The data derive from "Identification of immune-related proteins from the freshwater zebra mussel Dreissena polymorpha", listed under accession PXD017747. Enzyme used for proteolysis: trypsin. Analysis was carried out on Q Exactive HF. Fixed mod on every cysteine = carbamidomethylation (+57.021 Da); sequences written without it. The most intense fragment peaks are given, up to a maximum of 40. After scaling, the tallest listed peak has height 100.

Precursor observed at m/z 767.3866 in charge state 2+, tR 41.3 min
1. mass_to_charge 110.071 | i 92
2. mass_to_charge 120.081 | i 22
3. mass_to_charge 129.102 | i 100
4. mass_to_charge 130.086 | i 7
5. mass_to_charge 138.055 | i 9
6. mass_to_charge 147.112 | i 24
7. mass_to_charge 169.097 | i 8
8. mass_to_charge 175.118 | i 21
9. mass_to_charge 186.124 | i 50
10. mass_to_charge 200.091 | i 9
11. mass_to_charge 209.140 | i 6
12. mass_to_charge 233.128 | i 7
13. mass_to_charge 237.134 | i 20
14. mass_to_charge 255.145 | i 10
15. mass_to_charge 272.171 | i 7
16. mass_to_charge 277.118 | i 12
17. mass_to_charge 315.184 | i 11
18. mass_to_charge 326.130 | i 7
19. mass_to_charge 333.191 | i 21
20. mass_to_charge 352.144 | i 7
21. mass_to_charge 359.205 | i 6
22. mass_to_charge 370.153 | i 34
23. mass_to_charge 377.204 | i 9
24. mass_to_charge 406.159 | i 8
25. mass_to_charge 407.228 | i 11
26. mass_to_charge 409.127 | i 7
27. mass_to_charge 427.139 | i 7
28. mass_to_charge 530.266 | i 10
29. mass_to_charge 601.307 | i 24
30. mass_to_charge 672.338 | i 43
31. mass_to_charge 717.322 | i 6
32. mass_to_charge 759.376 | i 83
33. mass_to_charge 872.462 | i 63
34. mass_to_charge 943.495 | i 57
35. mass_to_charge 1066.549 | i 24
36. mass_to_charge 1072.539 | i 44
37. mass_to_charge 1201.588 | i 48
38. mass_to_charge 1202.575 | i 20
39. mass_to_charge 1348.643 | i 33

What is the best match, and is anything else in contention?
{"GKFEEALSAAGNSPR": "99%"}

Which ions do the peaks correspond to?
mz,ion
120.081,imm F
169.097,b2-17
175.118,y1
186.124,b2
255.145,y2-17
272.171,y2
277.118,int(FE)
315.184,b3-18
333.191,b3
359.205,y3
406.159,int(FEE)
530.266,y5
601.307,y6
672.338,y7
759.376,y8
872.462,y9
943.495,y10
1072.539,y11
1201.588,y12
1348.643,y13

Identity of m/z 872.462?
The peak at m/z 872.462 is y9: the last 9 residues (LSAAGNSPR), charge 1+.

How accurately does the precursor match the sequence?
The error is +0.2 ppm, given a calculated m/z of 767.3864.

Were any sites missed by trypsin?
No cut occurred after K2, so the count is 1.

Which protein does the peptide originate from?
Methyltransferase domain-containing protein (DPMN_097580, A0A9D4LBD6), residues 51 to 65.